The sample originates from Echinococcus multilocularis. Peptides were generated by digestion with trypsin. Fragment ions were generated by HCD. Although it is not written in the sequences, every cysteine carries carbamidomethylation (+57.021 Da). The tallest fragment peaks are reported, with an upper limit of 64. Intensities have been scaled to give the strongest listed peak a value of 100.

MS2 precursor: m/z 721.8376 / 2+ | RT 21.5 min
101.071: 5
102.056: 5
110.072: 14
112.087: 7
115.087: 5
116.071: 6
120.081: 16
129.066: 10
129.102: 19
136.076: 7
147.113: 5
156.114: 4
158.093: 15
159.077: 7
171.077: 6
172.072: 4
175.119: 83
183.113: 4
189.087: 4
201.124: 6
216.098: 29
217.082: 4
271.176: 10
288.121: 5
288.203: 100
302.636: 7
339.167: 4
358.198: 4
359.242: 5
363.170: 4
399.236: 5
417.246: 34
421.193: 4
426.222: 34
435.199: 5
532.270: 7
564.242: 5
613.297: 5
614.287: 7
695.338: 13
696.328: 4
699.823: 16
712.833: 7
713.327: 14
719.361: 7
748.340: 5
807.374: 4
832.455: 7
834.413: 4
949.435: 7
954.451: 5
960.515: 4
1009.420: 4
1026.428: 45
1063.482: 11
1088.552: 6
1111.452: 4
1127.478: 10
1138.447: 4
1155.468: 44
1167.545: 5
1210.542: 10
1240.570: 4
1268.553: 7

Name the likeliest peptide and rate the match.
TNFNDRYDEIR
Estimated probability: 0.99
Could also be: n/a

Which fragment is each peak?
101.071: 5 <?>
102.056: 5 <imm E>
110.072: 14 <?>
112.087: 7 <imm R-NH3>
115.087: 5 <?>
116.071: 6 <?>
120.081: 16 <imm F>
129.066: 10 <?>
129.102: 19 <?>
136.076: 7 <imm Y>
147.113: 5 <?>
156.114: 4 <?>
158.093: 15 <y1-NH3>
159.077: 7 <?>
171.077: 6 <?>
172.072: 4 <?>
175.119: 83 <y1>
183.113: 4 <?>
189.087: 4 <?>
201.124: 6 <?>
216.098: 29 <b2>
217.082: 4 <?>
271.176: 10 <y2-NH3>
288.121: 5 <?>
288.203: 100 <y2>
302.636: 7 <?>
339.167: 4 <y5-H2O^2+>
358.198: 4 <?>
359.242: 5 <?>
363.170: 4 <b3>
399.236: 5 <y3-H2O>
417.246: 34 <y3>
421.193: 4 <?>
426.222: 34 <y6^2+>
435.199: 5 <internal DRY>
532.270: 7 <y4>
564.242: 5 <internal RYDE>
613.297: 5 <?>
614.287: 7 <y9^2+>
695.338: 13 <y5>
696.328: 4 <?>
699.823: 16 <?>
712.833: 7 <precursor-H2O^2+>
713.327: 14 <precursor-NH3^2+>
719.361: 7 <?>
748.340: 5 <b6>
807.374: 4 <?>
832.455: 7 <?>
834.413: 4 <y6-NH3>
949.435: 7 <y7-NH3>
954.451: 5 <?>
960.515: 4 <?>
1009.420: 4 <?>
1026.428: 45 <b8>
1063.482: 11 <y8-NH3>
1088.552: 6 <?>
1111.452: 4 <?>
1127.478: 10 <a9>
1138.447: 4 <b9-NH3>
1155.468: 44 <b9>
1167.545: 5 <?>
1210.542: 10 <y9-NH3>
1240.570: 4 <?>
1268.553: 7 <b10>

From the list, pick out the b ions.
b2, b3, b6, b8, b9 and b10.

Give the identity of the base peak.
You are looking at y2 at m/z 288.203, which corresponds to the last 2 residues (IR), charge 1+.

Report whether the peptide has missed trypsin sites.
1 missed, following R6.